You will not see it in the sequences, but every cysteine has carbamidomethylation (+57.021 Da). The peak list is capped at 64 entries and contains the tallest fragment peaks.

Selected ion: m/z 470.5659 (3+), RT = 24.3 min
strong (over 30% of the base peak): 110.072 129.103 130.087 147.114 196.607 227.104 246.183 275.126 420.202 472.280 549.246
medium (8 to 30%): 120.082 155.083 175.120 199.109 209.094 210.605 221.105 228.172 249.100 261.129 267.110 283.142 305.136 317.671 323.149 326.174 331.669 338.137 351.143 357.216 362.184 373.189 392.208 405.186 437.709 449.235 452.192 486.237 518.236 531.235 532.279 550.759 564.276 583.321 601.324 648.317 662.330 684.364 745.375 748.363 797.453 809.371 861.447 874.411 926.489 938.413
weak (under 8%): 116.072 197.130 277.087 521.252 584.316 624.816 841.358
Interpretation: PGQHELM(ox)EPEVK (confident)
Modifications: oxidation on M7
Calculated monoisotopic mass: 1408.6657 Da
Matched intensity: 80%
Cleavages seen: 10 of 11
From protein: Carboxypeptidase Z (CPZ, Q66K79)
Position in protein: 231-242
Precursor neutral mass: 1408.676 Da
Order not fixed by the main ion series: P1-G2
Peak annotations:
110.072 → imm(H)
129.103 → y1-H2O
130.087 → y1-NH3
147.114 → y1
155.083 → b2
199.109 → int EP-CO
209.094 → int EP-H2O
210.605 → b4^2
227.104 → int EP
228.172 → y2-H2O
246.183 → y2
249.100 → int HE-H2O
261.129 → int LM(ox)
267.110 → int HE
275.126 → b5^2
277.087 → int M(ox)E
283.142 → b3
323.149 → int GQH
326.174 → int PEV
331.669 → b6^2
357.216 → y3-H2O
392.208 → a4
405.186 → b7^2
420.202 → b4
449.235 → precursor-CH4SO^3
452.192 → int GQHE
472.280 → y4
518.236 → b9^2
521.252 → a5
531.235 → b5-H2O
532.279 → y9-CH4SO^2
549.246 → b5
564.276 → y9^2
601.324 → y5
662.330 → b6
684.364 → y6-CH4SO
748.363 → y6
809.371 → b7
861.447 → y7
874.411 → b8-CH4SO
926.489 → y8-CH4SO
938.413 → b8

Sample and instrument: Taxon: Homo sapiens. The protease used was trypsin. The fragments were produced by HCD.